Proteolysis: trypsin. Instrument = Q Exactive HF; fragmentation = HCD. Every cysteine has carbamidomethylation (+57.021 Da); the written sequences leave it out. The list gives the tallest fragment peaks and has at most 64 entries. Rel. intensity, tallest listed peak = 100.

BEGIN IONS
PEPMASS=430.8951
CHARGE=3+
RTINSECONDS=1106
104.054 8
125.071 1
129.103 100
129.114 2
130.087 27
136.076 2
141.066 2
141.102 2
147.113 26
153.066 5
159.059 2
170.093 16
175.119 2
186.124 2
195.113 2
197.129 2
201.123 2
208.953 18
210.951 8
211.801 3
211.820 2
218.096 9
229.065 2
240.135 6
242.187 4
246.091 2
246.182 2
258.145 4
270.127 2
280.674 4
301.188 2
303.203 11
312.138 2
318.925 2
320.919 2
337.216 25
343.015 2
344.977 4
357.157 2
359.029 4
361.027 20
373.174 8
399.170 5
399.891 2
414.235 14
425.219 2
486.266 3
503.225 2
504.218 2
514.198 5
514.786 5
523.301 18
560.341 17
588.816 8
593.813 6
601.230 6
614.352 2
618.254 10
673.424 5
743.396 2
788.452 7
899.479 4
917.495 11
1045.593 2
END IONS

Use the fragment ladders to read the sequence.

The 3+ precursor ion, m/z 430.8951, has neutral mass 1289.663 Da.

From the C-terminus, the y series, with water plus one proton (19.018) as its origin:
y1 147.113: +128.095 = K
y2 246.182: +99.069 = V
y3 303.203: +57.021 = G
y5 560.341: +257.138 = a mass that would fit E + K, or R + T
y6 673.424: +113.083 = L/I
y7 788.452: +115.028 = D
y8 917.495: +129.043 = E
y9 1045.593: +128.098 = K
Beyond the last y ion, up to the whole peptide (MH+): 245.08 = a mass that would fit M + N

Reading the b ions from the N-terminus, with a proton (1.007) as the start:
b2 246.091: +245.084 = a mass that would fit M + N
b4 503.225: +257.134 = a mass that would fit A + W, or E + K, or R + T
b5 618.254: +115.029 = D

Partial sequence: <gap 245.084>KEDL<gap 257.138>GVK. Each L may be isoleucine.

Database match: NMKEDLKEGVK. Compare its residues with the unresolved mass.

- NM: calculated 245.083, observed 245.084
- KE: calculated 257.138, observed 257.138
Calculated mass 1289.665 Da; observed 1289.663 Da.

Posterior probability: 0.99
Explained peaks:
- 147.113: y1
- 246.182: y2
- 303.203: y3
- 560.341: y5
- 280.674: y5^2
- 673.424: y6
- 337.216: y6^2
- 788.452: y7
- 917.495: y8
- 1045.593: y9
- 523.301: y9^2
- 588.816: y10^2
- 246.091: b2
- 503.225: b4
- 618.254: b5
- 129.103: y1-18
- 130.087: y1-17
- 414.235: y4-18
- 899.479: y8-18
- 514.786: y9-17^2
- 229.065: b2-17
- 357.157: b3-17
- 601.230: b5-17
- 218.096: a2
- 425.219: parent-17^3
- 240.135: internal KE-18
- 242.187: internal LK
- 258.145: internal KE
- 373.174: internal KED
- 104.054: imm M